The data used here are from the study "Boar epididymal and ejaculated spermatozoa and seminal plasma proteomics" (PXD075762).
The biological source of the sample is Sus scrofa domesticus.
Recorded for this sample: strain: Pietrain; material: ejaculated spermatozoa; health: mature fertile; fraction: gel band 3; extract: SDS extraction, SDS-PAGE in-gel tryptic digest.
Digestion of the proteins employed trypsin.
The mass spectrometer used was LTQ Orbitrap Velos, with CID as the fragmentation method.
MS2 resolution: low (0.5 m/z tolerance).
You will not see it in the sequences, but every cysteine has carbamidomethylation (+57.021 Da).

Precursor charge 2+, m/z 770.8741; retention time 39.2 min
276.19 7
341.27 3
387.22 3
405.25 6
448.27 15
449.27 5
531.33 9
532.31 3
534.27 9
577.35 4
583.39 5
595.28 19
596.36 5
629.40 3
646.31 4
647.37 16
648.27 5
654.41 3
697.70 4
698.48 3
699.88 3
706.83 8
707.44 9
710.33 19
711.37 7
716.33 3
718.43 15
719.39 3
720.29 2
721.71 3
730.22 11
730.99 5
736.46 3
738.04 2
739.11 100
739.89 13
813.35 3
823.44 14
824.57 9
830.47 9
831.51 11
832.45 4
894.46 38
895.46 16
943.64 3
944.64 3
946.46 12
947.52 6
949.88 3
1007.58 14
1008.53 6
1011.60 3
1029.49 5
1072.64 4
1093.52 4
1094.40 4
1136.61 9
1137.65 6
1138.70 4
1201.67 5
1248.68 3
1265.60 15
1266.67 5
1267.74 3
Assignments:
387.22	b3-H2O
405.25	b3
448.27	y4
449.27	y4 M+1
534.27	b4
577.35	y5-H2O
595.28	y5
596.36	y5 M+1
629.40	b5-H2O
647.37	b5
648.27	b5 M+1
710.33	y6
711.37	y6 M+1
718.43	b6
719.39	b6 M+1
823.44	y7
824.57	y7 M+1
831.51	b7
832.45	b7 M+1
894.46	y8
895.46	y8 M+1
946.46	b8
947.52	b8 M+1
1007.58	y9
1008.53	y9 M+1
1093.52	b9
1136.61	y10
1137.65	y10 M+1
1248.68	y11-NH3
1265.60	y11
1266.67	y11 M+1
Peptide matches:
#1 M[+15.9949]KEEIALDM[+15.9949]PGFK (confident, 99%)
Molecular formula: C67H109N15O22S2
Monoisotopic mass: 1539.7313 Da
Mass error: +1.5 ppm
Explained intensity: 55%
Observed mass: 1539.734 Da